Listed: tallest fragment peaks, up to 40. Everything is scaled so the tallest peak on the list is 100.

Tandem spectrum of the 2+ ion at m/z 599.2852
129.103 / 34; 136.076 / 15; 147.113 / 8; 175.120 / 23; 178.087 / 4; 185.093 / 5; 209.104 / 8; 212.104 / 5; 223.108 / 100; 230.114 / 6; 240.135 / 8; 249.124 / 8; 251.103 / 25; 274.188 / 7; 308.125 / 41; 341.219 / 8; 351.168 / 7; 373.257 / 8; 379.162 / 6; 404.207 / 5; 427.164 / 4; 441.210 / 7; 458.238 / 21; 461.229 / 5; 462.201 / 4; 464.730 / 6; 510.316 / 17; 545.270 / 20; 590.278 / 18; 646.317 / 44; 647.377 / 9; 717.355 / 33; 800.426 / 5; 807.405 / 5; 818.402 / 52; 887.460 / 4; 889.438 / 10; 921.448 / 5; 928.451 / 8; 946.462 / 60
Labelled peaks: 175.12 y1 | 249.12 a2 | 274.19 y2 | 373.26 y3 | 404.21 y6 2+ | 461.23 y7 2+ | 510.32 y4 | 590.28 precursor-H2O 2+ | 647.38 y5 | 807.41 y6 | 921.45 y7
Interpretation: EFNC[+57.0215]HHVVR
Probability correct: 0.99
Close rivals: none found
Elemental formula: C51H76N18O14S | Theoretical neutral mass: 1196.5509 Da | Explained intensity: 16% | Protein match: Insulin-like growth factor 1 receptor (IGF1R, P08069) | Residues: 1056-1064 | Species: Homo sapiens | Observed mass: 1196.556 Da | Residues whose order the peaks leave open: E1-F2
Probable second peptide in the scan: SYGATATSPGER/2 at m/z 598.78, with 251.10 b2 | 308.13 b3 | 379.16 b4 | 458.24 y4 | 545.27 y5 | 646.32 y6 | 717.36 y7 | 818.40 y8 | 889.44 y9 | 946.46 y10

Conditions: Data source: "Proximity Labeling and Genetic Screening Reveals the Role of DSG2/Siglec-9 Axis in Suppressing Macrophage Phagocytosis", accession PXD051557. organism=Homo sapiens. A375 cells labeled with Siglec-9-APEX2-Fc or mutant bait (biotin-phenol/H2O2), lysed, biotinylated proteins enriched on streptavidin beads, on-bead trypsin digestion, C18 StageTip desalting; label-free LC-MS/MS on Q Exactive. Conditions of this sample: strain: A375 melanoma cell line; material: cells; extract: streptavidin enrichment of biotinylated proteins. The digesting enzyme was trypsin. Setup: Q Exactive, HCD.